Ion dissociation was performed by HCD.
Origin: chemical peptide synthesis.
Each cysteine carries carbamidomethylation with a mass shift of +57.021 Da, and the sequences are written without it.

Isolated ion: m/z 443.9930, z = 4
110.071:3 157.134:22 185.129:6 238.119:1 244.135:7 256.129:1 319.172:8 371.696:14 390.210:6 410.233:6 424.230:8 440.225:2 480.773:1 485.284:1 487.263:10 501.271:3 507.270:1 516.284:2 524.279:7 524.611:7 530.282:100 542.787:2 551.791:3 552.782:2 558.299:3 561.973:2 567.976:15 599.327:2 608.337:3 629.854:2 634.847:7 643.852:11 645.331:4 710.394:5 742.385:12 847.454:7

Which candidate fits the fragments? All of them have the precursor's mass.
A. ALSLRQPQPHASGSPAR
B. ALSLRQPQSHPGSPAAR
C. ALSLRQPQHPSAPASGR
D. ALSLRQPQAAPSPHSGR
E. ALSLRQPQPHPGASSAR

The answer is C.

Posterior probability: 99%
Peak assignments: imm(H) 110.071 | a2+ 157.134 | b2+ 185.129 | internal-PSA-H2O 238.119 | y5++ 244.135 | internal-PSA 256.129 | y3+ 319.172 | y8++ 371.696 | y4+ 390.210 | y9++ 440.225 | internal-SLRQ 485.284 | y5+ 487.263 | y14+++ 501.271 | y15+++ 530.282 | y11++ 552.782 | y6+ 558.299 | y16+++ 567.976 | b11-H2O++ 599.327 | b11++ 608.337 | b12-H2O++ 634.847 | b12++ 643.852 | y7+ 645.331 | y8+ 742.385